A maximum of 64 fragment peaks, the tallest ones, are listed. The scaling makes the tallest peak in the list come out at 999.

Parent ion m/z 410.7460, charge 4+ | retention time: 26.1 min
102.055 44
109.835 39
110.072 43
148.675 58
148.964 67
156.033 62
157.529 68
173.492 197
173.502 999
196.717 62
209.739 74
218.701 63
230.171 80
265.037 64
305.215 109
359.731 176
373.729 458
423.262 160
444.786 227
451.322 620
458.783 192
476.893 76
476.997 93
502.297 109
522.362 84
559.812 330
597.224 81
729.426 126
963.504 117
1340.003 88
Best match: [TMTpro]-VRGEVASDAK[TMTpro] (confidence 99%)
PTMs: a TMTpro tag on the N-terminus and a TMTpro tag on K10
Chemical formula: C58[13C]14H124N16[15N]4O22
Monoisotopic mass: 1638.9550 Da
Mass error: -0.1 ppm
Intensity explained: 45%
Backbone bonds with an ion: 6 of 9
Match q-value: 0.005
Protein: Galectin-1 (Lgals1, P16045)
Protein positions: 20-29
Taxon: Mus musculus
Stretches of unproven order: V1-E4
Explained peaks:
ion	m/z
immonium E	102.055
whole tag	305.215
b4^2	373.729
b5^2	423.262
y1	451.322
b6^2	458.783
b7^2	502.297
y2	522.362
b8^2	559.812
b4-NH3	729.426

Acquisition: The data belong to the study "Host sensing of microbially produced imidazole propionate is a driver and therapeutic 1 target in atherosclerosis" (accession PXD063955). Biological source: Mus musculus. Cells lysed in 2% SDS/TCEP buffer with protease and phosphatase inhibitors, boiled, clarified; protein digested and analysed by LC-MS/MS on an Orbitrap Fusion, likely isobaric-labelled multiplexes with peptide fractions. Peptides were generated by digestion with trypsin. Acquired on Orbitrap Fusion with HCD.